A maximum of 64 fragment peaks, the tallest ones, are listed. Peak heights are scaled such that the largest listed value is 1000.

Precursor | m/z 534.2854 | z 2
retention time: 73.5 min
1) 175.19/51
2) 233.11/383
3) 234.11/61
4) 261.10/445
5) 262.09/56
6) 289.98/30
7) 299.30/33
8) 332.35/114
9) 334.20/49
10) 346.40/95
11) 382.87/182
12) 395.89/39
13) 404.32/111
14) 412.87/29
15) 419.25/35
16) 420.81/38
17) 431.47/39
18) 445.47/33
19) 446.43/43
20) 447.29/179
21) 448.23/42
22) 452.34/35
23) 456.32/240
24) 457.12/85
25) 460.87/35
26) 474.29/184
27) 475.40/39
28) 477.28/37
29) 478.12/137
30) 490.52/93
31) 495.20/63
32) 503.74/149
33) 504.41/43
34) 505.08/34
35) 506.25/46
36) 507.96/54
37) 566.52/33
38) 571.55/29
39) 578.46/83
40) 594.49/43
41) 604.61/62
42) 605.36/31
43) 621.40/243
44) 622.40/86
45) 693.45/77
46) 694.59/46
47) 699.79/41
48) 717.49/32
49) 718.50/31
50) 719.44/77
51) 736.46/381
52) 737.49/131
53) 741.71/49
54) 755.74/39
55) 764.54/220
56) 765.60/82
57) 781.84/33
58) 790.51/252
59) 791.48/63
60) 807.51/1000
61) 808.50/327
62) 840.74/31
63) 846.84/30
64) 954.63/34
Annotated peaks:
* 175.19 = y1+
* 346.40 = y2+
* 474.29 = y3+
* 621.40 = y4+
* 736.46 = y5+
* 807.51 = y6+
* 404.32 = y6++
* 954.63 = y7+
* 478.12 = y7++
* 261.10 = b2+
* 332.35 = b3+
* 447.29 = b4+
* 594.49 = b5+
* 456.32 = y3-H2O+
* 719.44 = y5-NH3+
* 790.51 = y6-NH3+
* 233.11 = a2+
* 419.25 = a4+
* 448.23 = b4+ iso1
* 475.40 = y3+ iso1
* 622.40 = y4+ iso1
* 737.49 = y5+ iso1
* 791.48 = y6-NH3+ iso1
* 808.50 = y6+ iso1
Top hit: LFADFQK[Carbamyl]R
Confidence: fairly high
Runners-up: none in contention
PTMs: carbamylation on K7; Molecular formula: C49H74N14O13; Explained intensity: 68%; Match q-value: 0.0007; Measured neutral mass: 1066.556 Da

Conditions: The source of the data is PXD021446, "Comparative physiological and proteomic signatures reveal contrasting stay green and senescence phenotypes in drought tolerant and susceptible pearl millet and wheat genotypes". Species in the dataset: Triticum aestivum and [Pennisetum] glaucum subsp. monodii. The sample: extract: total protein, SDS-PAGE pre-fractionated, in-gel tryptic digest. Proteolysis: trypsin. Run on LTQ Orbitrap Elite, fragmented with CID. The fragment scans are low resolution (about ±0.5 m/z).